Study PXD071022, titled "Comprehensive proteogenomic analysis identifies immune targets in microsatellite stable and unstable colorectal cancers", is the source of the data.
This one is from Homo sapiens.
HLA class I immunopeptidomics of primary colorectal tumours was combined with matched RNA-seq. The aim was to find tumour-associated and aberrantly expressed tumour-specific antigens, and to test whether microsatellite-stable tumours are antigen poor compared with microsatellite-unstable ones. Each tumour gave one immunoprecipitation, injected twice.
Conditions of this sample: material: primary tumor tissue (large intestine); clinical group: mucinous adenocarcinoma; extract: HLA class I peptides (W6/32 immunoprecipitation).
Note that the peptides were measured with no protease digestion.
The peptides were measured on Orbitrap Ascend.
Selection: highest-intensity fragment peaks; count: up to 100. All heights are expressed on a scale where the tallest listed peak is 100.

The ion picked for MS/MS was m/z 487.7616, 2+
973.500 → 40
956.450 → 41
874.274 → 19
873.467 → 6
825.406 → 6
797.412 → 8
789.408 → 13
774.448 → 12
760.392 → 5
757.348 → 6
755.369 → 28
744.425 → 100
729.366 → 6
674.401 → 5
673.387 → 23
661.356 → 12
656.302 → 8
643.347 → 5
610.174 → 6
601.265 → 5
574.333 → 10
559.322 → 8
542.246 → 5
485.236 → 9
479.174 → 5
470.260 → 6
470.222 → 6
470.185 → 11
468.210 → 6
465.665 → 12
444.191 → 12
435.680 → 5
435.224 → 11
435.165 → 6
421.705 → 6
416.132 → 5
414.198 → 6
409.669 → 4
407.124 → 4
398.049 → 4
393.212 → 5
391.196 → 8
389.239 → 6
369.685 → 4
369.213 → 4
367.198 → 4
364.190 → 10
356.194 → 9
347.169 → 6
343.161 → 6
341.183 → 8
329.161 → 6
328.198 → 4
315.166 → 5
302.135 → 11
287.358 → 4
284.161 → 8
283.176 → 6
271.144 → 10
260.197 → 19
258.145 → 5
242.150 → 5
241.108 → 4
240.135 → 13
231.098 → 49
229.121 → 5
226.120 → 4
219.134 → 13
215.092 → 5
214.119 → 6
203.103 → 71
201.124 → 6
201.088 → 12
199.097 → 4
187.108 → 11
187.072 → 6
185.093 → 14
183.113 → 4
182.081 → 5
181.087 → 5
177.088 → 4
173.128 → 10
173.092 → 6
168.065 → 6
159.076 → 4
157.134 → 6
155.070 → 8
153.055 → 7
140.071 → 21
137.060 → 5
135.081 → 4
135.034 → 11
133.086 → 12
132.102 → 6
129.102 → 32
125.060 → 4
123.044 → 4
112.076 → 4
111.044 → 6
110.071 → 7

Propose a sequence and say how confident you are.
- TEAANVEKI (confident)

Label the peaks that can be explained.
[(132.10, "y1"), (260.20, "y2"), (389.24, "y3"), (673.39, "y6"), (744.43, "y7"), (873.47, "y8"), (231.10, "b2"), (302.14, "b3"), (470.19, "b5-NH3"), (825.41, "b8-H2O"), (203.10, "a2"), (343.16, "int NVE"), (356.19, "int AANV"), (414.20, "int ANVE")]

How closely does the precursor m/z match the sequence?
The theoretical m/z is 487.7613, which gives an error of +0.6 ppm.

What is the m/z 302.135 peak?
The ion b3 accounts for m/z 302.135: the first 3 residues (TEA), charge 1+.